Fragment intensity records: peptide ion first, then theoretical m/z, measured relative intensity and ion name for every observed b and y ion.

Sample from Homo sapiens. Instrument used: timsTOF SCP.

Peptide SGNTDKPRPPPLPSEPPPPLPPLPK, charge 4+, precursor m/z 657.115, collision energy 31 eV
244.17 : 41 [y2]
259.10 : 5 [b3]
429.78 : 53 [y8(2+)]
454.30 : 20 [y4]
475.18 : 25 [b5]
478.30 : 68 [y9(2+)]
525.77 : 53 [b10(2+)]
526.83 : 100 [y10(2+)]
551.36 : 40 [y5]
574.30 : 28 [b11(2+)]
630.84 : 58 [b12(2+)]
664.44 : 14 [y6]
679.36 : 42 [b13(2+)]
722.88 : 33 [b14(2+)]
761.49 : 48 [y7]
787.40 : 97 [b15(2+)]
835.93 : 56 [b16(2+)]
856.43 : 26 [b8]
858.54 : 41 [y8]
955.60 : 40 [y9]
1038.05 : 27 [b20(2+)]
1052.65 : 12 [y10]

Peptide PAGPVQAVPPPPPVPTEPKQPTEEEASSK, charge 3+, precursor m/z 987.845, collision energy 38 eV
422.24 : 51 [b5]
521.26 : 65 [y5]
550.30 : 53 [b6]
621.34 : 54 [b7]
720.40 : 75 [b8]
880.39 : 100 [y8]
927.46 : 30 [y17(2+)]
993.05 : 7 [b20(2+)]
1024.51 : 70 [y19(2+)]
1121.57 : 87 [y21(2+)]
1171.10 : 76 [y22(2+)]

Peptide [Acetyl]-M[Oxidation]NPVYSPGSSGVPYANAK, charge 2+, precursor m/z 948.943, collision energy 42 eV
304.10 : 65 [b2]
332.19 : 63 [y3]
401.15 : 69 [b3]
403.23 : 76 [y4]
500.22 : 99 [b4]
566.29 : 47 [y5]
663.28 : 100 [b5]
663.35 : 49 [y6]
750.31 : 59 [b6]
906.47 : 38 [y9]
991.42 : 40 [b9]
1147.57 : 6 [y12]
1234.61 : 40 [y13]

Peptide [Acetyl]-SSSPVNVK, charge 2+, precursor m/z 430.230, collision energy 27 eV
360.22 : 67 [y3]
459.29 : 90 [y4]
556.35 : 100 [y5]
643.38 : 73 [y6]
730.41 : 50 [y7]

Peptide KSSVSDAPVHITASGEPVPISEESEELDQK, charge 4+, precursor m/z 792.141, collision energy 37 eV
402.23 : 54 [b4]
503.28 : 68 [y4]
604.29 : 52 [b6]
632.33 : 37 [y5]
647.34 : 100 [b13(2+)]
675.33 : 73 [b7]
702.33 : 68 [y12(2+)]
719.37 : 77 [b15(2+)]
761.37 : 40 [y6]
783.89 : 65 [b16(2+)]
832.42 : 48 [b17(2+)]
881.95 : 57 [b18(2+)]
893.42 : 40 [y16(2+)]
977.44 : 43 [y8]
1121.59 : 41 [b11]
1222.64 : 47 [b12]
1306.60 : 40 [y11]

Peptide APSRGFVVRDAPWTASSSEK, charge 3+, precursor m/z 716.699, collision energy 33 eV
363.19 : 69 [y3]
450.22 : 46 [y4]
485.78 : 22 [b9(2+)]
496.74 : 100 [y9(2+)]
537.25 : 70 [y5]
543.30 : 87 [b10(2+)]
715.39 : 13 [b7]
717.35 : 89 [y13(2+)]
720.38 : 13 [b13(2+)]
770.90 : 86 [b14(2+)]
806.42 : 61 [b15(2+)]
1001.49 : 54 [b19(2+)]

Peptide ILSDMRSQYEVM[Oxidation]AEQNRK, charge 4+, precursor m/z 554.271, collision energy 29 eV
314.21 : 39 [b3]
417.26 : 59 [y3]
446.72 : 59 [y7(2+)]
545.32 : 8 [y4]
612.29 : 46 [b10(2+)]
642.31 : 100 [y10(2+)]
674.36 : 47 [y5]
735.34 : 52 [b12(2+)]
745.40 : 63 [y6]
892.43 : 36 [y7]
893.42 : 28 [y14(2+)]
994.45 : 30 [y16(2+)]

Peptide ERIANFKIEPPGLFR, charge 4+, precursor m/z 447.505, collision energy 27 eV
322.19 : 72 [y2]
399.24 : 38 [b3]
435.27 : 51 [y3]
470.27 : 36 [b4]
486.78 : 50 [b8(2+)]
492.29 : 100 [y4]
551.31 : 77 [b9(2+)]
584.32 : 66 [b5]
589.35 : 57 [y5]
599.83 : 81 [b10(2+)]
676.87 : 49 [b12(2+)]
686.40 : 42 [y6]
731.38 : 43 [b6]
859.48 : 62 [b7]
1101.61 : 25 [b9]

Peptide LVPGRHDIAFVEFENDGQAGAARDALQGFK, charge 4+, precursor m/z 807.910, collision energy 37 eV
351.20 : 56 [y3]
388.21 : 58 [b7(2+)]
479.26 : 11 [y4]
480.27 : 49 [b9(2+)]
553.81 : 100 [b10(2+)]
592.35 : 47 [y5]
602.83 : 30 [y12(2+)]
603.34 : 59 [b11(2+)]
663.38 : 20 [y6]
666.85 : 45 [y13(2+)]
667.86 : 73 [b12(2+)]
695.37 : 48 [y14(2+)]
741.40 : 43 [b13(2+)]
752.88 : 48 [y15(2+)]
775.42 : 15 [b7]
805.92 : 43 [b14(2+)]
809.90 : 47 [y16(2+)]
874.42 : 41 [y17(2+)]
888.51 : 35 [b8]
947.96 : 27 [y18(2+)]
948.97 : 43 [b17(2+)]
959.54 : 16 [b9]
1012.48 : 65 [y19(2+)]
1012.99 : 48 [b18(2+)]
1062.01 : 8 [y20(2+)]
1076.58 : 36 [y10]
1106.61 : 30 [b10]
1133.61 : 19 [y11]
1135.55 : 35 [y21(2+)]
1205.68 : 6 [b11]
1353.65 : 33 [y25(2+)]

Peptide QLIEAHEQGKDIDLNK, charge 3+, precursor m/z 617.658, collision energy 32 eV
374.24 : 52 [y3]
489.27 : 86 [y4]
602.35 : 94 [y5]
648.83 : 66 [y11(2+)]
684.35 : 97 [y12(2+)]
717.38 : 92 [y6]
748.87 : 92 [y13(2+)]
805.41 : 100 [y14(2+)]
821.42 : 23 [b7]
902.49 : 41 [y8]
1030.55 : 94 [y9]

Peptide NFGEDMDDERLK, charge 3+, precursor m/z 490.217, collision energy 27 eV
273.17 : 79 [y4(2+)]
416.30 : 24 [y3]
453.72 : 74 [y7(2+)]
575.76 : 94 [y9(2+)]
604.27 : 63 [y10(2+)]
660.37 : 7 [y5]
677.80 : 100 [y11(2+)]
775.39 : 71 [y6]
1021.46 : 67 [y8]

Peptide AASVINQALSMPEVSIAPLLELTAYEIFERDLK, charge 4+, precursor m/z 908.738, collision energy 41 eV
755.40 : 91 [b8]
868.49 : 79 [b9]
870.46 : 100 [y14(2+)]
955.52 : 48 [b10]
975.53 : 99 [y16(2+)]
1011.05 : 53 [y17(2+)]
1067.59 : 72 [y18(2+)]
1111.11 : 91 [y19(2+)]